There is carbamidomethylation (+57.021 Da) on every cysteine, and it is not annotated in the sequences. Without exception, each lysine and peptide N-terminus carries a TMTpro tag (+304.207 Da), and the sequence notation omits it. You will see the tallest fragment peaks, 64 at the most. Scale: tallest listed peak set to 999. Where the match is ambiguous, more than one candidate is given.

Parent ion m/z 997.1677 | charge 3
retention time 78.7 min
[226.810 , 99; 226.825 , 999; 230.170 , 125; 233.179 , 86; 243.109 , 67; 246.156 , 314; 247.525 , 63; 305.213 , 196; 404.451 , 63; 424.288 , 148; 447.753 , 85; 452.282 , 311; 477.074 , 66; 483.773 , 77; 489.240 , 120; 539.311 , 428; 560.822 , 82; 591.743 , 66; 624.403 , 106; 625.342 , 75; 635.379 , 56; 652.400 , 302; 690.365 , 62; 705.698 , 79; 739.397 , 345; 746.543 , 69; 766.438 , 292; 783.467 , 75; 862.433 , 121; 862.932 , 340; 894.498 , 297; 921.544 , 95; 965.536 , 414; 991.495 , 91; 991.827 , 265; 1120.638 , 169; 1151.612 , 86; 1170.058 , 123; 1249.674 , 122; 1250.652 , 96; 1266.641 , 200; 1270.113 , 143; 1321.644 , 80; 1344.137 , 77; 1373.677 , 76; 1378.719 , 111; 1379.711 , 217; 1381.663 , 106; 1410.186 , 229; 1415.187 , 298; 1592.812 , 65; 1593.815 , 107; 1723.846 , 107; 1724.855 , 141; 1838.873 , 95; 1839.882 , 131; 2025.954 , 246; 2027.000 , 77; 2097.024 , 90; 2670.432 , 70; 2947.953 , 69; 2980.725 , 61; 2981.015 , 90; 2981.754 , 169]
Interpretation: FSINQAWDMDVEEAQKNEAR
Assignment confidence: very strong
Molecular formula: C117[13C]14H203N31[15N]4O42S
Protein match: Uncharacterized protein (Bd1852, Q6MLZ9)
Position in protein: 217-236
Taxon: Bdellovibrio bacteriovorus
Residues whose order the peaks leave open: A14-Q15, N17-E18, A19-R20
Interpreted peaks:
mz,ion
246.156,y2
489.240,y4
921.544,y5
1120.638,y7
560.822,y7++
1249.674,y8
625.342,y8++
1378.719,y9
739.397,y10++
1592.812,y11
1723.846,y12
862.433,y12++
1838.873,y13
452.282,b1
539.311,b2
652.400,b3
766.438,b4
894.498,b5
965.536,b6
1151.612,b7
1266.641,b8
424.288,a1
624.403,a3
991.495,prec-NH3+++
243.109,int NQ
305.213,whole tag
991.827,prec-NH3+++ iso1
1593.815,y11 iso1
1724.855,y12 iso1
1839.882,y13 iso1

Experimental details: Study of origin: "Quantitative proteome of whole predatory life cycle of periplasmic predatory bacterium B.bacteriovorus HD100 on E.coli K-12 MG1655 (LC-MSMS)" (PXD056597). The biological material was derived from Bdellovibrio bacteriovorus HD100. Sample details: strain: HD100 and K-12 MG1655; material: cell pellet; genotype: wild type; medium: Ca/HEPES buffer. Digestion protease: trypsin. Note that the instrument was Orbitrap Fusion Lumos.